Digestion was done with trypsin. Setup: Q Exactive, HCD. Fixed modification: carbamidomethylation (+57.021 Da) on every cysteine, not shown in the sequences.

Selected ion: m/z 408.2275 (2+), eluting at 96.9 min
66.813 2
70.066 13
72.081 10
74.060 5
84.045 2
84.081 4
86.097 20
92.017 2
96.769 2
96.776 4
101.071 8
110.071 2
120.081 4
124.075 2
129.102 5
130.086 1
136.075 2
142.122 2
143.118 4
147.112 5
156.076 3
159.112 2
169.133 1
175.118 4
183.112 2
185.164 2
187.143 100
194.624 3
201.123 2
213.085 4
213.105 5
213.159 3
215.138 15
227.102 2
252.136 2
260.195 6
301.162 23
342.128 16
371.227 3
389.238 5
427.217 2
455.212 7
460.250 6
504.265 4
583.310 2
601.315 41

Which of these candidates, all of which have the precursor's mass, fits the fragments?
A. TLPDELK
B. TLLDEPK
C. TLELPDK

TLPDELK, labeled A. Matches (b and y ions) = 8 for A, 4 for B and 4 for C.

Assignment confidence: 0.99
Annotated peaks: a(2) = 187.14, y(5) = 601.32, y(5) 2+ = 301.16, immonium L/I = 86.10, int PDE = 342.13, b(2) = 215.14, immonium P = 70.07, int LPDE = 455.21, y(2) = 260.20, y(1) = 147.11, y(1)-H2O = 129.10, a(1) = 74.06, y(3) = 389.24, y(4) = 504.27, int PD = 213.09, immonium K-NH3 = 84.08, y(3)-H2O = 371.23, b(4) = 427.22, immonium E-H2O = 84.05, y(5)-H2O = 583.31, y(1)-NH3 = 130.09